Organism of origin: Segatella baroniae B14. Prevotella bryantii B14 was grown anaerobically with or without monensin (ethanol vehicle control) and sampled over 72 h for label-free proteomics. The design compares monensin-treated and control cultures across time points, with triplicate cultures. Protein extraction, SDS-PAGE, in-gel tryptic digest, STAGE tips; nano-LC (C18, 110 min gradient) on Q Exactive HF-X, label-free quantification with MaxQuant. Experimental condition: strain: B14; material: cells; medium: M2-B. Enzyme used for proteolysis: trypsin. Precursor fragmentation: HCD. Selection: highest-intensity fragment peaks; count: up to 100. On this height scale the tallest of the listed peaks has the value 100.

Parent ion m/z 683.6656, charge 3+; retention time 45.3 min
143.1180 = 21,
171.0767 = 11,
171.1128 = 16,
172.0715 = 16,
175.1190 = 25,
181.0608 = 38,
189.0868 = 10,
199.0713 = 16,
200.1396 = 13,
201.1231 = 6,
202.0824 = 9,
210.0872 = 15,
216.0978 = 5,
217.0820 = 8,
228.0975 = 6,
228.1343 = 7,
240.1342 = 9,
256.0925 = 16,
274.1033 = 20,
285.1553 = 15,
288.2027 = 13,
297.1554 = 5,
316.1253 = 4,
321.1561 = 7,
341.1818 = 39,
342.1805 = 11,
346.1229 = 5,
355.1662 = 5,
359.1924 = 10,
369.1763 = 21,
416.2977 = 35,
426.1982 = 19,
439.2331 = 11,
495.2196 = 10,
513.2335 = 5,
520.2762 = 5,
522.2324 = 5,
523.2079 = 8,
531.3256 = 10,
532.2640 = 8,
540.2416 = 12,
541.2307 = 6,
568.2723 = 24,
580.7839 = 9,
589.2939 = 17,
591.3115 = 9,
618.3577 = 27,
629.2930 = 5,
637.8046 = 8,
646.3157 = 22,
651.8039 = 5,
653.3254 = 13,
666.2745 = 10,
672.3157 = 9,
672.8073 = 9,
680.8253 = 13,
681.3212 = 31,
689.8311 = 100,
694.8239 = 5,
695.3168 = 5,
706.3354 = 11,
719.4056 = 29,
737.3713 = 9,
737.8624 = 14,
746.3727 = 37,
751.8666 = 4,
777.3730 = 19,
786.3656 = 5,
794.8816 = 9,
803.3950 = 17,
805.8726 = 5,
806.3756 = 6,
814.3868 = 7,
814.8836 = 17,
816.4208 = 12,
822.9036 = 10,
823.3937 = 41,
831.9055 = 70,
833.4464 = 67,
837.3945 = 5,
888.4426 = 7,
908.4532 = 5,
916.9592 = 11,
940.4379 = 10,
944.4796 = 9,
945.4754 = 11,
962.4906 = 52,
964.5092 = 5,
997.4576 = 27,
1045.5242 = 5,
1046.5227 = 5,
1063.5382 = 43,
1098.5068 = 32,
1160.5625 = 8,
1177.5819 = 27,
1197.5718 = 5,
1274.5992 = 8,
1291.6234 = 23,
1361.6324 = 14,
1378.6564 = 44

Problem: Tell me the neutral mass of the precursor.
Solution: First m/z − 1.00728, then × 3: 2047.975 Da.

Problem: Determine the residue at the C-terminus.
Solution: R, arginine.

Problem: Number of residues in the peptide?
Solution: The peptide is 19 residues long.

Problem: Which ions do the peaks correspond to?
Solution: 175.1190 y1; 288.2027 y2; 416.2977 y3; 531.3256 y4; 618.3577 y5; 719.4056 y6; 833.4464 y7; 962.4906 y8; 1063.5382 y9; 1177.5819 y10; 589.2939 y10^2; 1291.6234 y11; 646.3157 y11^2; 1378.6564 y12; 689.8311 y12^2; 746.3727 y13^2; 803.3950 y14^2; 831.9055 y15^2; 888.4426 y16^2; 916.9592 y17^2; 217.0820 b2; 274.1033 b3; 200.1396 y3-NH3^2; 816.4208 y7-NH3; 944.4796 y8-H2O; 1045.5242 y9-H2O; 1160.5625 y10-NH3; 580.7839 y10-NH3^2; 1274.5992 y11-NH3; 637.8046 y11-NH3^2; 1361.6324 y12-NH3; 680.8253 y12-H2O^2; 681.3212 y12-NH3^2; 737.3713 y13-H2O^2; 737.8624 y13-NH3^2; 794.8816 y14-NH3^2; 822.9036 y15-H2O^2; 823.3937 y15-NH3^2; 908.4532 y17-NH3^2; 199.0713 b2-H2O; 256.0925 b3-H2O; 369.1763 b4-H2O; 426.1982 b5-H2O; 540.2416 b6-H2O; 541.2307 b6-NH3; 653.3254 b7-H2O; 189.0868 a2; 172.0715 internal GN; 201.1231 internal IS; 202.0824 internal SN; 216.0978 internal NT; 228.1343 internal NI; 285.1553 internal LGN; 316.1253 internal SNN; 945.4754 y8-H2O M+1; 1046.5227 y9-H2O M+1

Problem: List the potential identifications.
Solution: ESGLGNISNNTENTSDKLR - 99%
Probable second peptide in the scan: VAVTGYADAGTGSAK (2+), giving 171.1128 b2; 520.2762 y6; 591.3115 b6; 706.3354 y8; 777.3730 b8; 940.4379 y10; 997.4576 y11; 1098.5068 y12; 1197.5718 y13